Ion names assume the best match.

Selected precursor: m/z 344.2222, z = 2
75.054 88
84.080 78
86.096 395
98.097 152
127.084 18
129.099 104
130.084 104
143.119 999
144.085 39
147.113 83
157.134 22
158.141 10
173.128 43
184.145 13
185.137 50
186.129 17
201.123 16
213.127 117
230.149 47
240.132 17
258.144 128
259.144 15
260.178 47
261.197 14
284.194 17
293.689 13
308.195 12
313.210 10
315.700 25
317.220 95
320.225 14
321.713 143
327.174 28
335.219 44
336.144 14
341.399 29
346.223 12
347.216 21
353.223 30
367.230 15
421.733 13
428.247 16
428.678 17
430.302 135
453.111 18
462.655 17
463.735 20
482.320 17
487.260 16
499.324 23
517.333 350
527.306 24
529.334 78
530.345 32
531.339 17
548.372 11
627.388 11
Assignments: [(147.113, "y1"), (317.220, "y3"), (430.302, "y4"), (517.333, "y5"), (258.144, "b3"), (428.247, "b5"), (130.084, "y1-17"), (499.324, "y5-18"), (240.132, "b3-18"), (353.223, "b4-18"), (143.119, "a2"), (230.149, "a3"), (335.219, "p-18(2+)"), (173.128, "internal-SI-28"), (201.123, "internal-SI"), (284.194, "internal-IGL"), (84.080, "immonium K-17"), (86.096, "immonium L/I")]
Ranking: {"LGSIGLK": "90%"}
Calculated mass: 686.4327 Da; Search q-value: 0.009; Order taken from the database: L1-G2

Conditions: Derived from Pseudomonas taiwanensis. The sample: strain: VLB120; material: cells. The protein sample was treated with trypsin for digestion. MS/MS acquired on 6550 iFunnel Q-TOF LC/MS.